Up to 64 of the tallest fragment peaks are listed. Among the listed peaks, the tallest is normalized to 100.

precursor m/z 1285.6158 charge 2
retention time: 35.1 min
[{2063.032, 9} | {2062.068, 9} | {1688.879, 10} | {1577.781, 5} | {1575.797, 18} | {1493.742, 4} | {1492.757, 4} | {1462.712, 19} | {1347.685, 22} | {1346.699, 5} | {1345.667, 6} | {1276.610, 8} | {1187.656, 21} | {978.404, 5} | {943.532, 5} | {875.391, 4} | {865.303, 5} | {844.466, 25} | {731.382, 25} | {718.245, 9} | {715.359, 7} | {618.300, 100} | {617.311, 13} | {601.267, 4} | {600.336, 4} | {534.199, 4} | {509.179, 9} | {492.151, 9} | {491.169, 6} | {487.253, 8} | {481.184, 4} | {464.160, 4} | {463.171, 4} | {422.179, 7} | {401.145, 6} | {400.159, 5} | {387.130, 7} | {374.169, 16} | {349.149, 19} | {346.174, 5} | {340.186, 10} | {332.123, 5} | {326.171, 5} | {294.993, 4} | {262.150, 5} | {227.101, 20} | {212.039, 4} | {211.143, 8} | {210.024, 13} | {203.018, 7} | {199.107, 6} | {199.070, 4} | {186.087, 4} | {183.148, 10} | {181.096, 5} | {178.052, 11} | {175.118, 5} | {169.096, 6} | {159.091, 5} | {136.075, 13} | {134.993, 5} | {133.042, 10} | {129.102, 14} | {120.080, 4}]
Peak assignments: y1 +R = 175.118, y2 +S = 262.150, y3 +C[Carbamidomethyl] = 422.179, y5 +PV = 618.300, y6 +L = 731.382, y7 +L = 844.466, y8 +V = 943.532, y10 +PF = 1187.656, y11 +C[Carbamidomethyl] = 1347.685, y12 +D = 1462.712, y13 +L = 1575.797, y14 +L = 1688.879, b2 +QG = 186.087, b3 +Y = 349.149, b4 +C[Carbamidomethyl] = 509.179, b3-NH3 = 332.123, b4-H2O = 491.169, b4-NH3 = 492.151, b6-NH3 = 718.245, b8-NH3 = 978.404, a4 = 481.184, prec-H2O++ = 1276.610, int. LP-CO = 183.148, int. PE-CO = 199.107, int. LP = 211.143, int. PE = 227.101, int. PEF = 374.169, int. C[Carbamidomethyl]PE = 387.130, int. PEFL = 487.253, int. C[Carbamidomethyl]PEF = 534.199, int. PEFLL = 600.336, int. PEFLLD = 715.359, F immonium = 120.080, C(cam) immonium = 133.042, Y immonium = 136.075
Possible identities: {"QGYC[Carbamidomethyl]PEFLLDC[Carbamidomethyl]PFVLLPVC[Carbamidomethyl]SR": "99%"}
Molecular formula: C116H176N28O32S3; Monoisotopic mass: 2569.2168 Da; Bonds covered: 15 of 20; Protein match: WAP four-disulfide core domain protein 15A (Wfdc15a, Q8BH89); Location: 33-53; Residues the ladder does not order: Q1-G2, P5-F7, P12-F13, P17-V18

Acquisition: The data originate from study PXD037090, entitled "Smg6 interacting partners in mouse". Organism of origin: Mus musculus. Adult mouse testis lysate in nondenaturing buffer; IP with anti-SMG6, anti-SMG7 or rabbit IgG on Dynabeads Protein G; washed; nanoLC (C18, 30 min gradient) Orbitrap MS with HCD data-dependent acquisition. Experimental condition: material: testis lysate; treatment: immunoprecipitation with anti-SMG7. The proteins had been digested by trypsin. Tandem mass spectra were obtained on LTQ Orbitrap Elite by means of HCD fragmentation.